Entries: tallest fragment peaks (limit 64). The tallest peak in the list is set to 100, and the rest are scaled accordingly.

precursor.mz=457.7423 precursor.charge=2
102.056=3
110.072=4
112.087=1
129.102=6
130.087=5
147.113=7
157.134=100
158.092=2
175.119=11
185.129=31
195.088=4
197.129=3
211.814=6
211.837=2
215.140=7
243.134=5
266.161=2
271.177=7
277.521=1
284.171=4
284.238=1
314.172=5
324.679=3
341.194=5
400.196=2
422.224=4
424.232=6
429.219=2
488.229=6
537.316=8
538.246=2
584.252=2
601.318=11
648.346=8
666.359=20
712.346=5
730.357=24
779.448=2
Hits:
1) ALEIM[+15.9949]GHK	high
Calculated mass: 913.4691 Da; Precursor error: +1.0 ppm; Bonds covered: 7 of 7; Taxon: Bacillus subtilis
Fragment annotation: 102.056 immonium E, 110.072 immonium H, 129.102 y(1)-H2O, 130.087 y(1)-NH3, 147.113 y(1), 157.134 a(2), 185.129 b(2), 195.088 int. GH, 215.140 int. LE-CO, 243.134 int. LE, 266.161 y(2)-H2O, 284.171 y(2), 314.172 b(3), 341.194 y(3), 422.224 y(7)^2, 424.232 y(4)-CH4SO, 488.229 y(4), 537.316 y(5)-CH4SO, 601.318 y(5), 666.359 y(6)-CH4SO, 712.346 y(6)-H2O, 730.357 y(6), 779.448 y(7)-CH4SO

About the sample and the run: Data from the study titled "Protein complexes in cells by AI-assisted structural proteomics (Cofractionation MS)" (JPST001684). Taxonomy: Bacillus subtilis subsp. subtilis str. 168. The sample: strain: 168. Digest: trypsin. The peptides were measured on Q Exactive.